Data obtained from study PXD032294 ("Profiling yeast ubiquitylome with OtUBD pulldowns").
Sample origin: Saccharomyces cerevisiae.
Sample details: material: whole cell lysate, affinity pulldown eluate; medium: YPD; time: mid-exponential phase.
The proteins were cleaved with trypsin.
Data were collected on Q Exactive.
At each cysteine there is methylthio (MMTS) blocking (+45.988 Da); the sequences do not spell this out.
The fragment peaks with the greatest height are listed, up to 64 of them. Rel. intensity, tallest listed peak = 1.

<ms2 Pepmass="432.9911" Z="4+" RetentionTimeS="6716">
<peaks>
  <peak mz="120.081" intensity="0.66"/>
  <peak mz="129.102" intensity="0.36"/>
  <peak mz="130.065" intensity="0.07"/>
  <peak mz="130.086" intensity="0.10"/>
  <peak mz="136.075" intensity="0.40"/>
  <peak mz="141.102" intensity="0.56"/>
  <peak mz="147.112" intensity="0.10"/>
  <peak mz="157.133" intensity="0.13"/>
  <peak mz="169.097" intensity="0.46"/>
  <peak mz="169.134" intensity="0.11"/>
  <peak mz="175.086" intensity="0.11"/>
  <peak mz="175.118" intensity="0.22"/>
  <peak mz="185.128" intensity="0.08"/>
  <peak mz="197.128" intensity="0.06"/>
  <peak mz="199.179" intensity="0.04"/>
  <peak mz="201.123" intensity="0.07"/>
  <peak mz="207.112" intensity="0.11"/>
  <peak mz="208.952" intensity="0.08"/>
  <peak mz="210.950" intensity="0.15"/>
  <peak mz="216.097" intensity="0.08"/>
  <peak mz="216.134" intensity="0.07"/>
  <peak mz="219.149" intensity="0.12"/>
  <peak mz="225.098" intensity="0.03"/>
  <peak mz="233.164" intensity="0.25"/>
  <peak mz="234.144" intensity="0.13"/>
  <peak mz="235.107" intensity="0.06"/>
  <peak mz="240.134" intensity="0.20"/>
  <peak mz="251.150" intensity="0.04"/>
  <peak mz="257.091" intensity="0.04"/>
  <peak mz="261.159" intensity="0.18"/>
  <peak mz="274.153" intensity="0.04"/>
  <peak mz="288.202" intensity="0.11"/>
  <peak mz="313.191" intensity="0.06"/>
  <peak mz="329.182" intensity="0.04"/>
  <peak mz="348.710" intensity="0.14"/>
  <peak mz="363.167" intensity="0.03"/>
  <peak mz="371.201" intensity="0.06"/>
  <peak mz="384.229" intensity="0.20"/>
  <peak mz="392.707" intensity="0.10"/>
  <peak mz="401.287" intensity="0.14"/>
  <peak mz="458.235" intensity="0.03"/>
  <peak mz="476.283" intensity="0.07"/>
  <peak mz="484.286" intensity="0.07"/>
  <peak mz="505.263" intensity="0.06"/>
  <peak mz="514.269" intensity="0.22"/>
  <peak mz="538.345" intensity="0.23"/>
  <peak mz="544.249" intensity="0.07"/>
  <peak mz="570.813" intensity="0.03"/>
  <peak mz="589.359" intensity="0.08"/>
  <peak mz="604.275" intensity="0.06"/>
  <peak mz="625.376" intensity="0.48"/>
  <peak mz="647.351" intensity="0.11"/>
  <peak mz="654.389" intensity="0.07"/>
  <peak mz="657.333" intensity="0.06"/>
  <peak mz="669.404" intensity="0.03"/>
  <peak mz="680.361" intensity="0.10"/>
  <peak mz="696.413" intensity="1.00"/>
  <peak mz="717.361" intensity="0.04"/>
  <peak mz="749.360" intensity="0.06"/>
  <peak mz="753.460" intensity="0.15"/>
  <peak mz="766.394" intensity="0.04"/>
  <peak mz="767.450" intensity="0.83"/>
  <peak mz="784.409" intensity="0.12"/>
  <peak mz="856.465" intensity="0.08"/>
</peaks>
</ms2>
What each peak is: {"y1+": 147.112, "y2+": 234.144, "y3+": 371.201, "y4+": 484.286, "y5+": 647.351, "y6+": 784.409, "y6++": 392.707, "y9++": 514.269, "y10++": 570.813, "b2+": 261.159, "y1-H2O+": 129.102, "y1-NH3+": 130.086, "y2-H2O+": 216.134, "y6-H2O+": 766.394, "y9-H2O++": 505.263, "b4-H2O+": 458.235, "a2+": 233.164, "internal SQL": 329.182, "internal FSQ": 363.167, "imm F": 120.081, "imm Y": 136.075}
Top hit: LFSQLISGVHYIHSK
How sure: 99%
Alternative assignments: none
Modifications: none; Formula: C81H125N21O21; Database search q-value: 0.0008; Protein's organism: Saccharomyces cerevisiae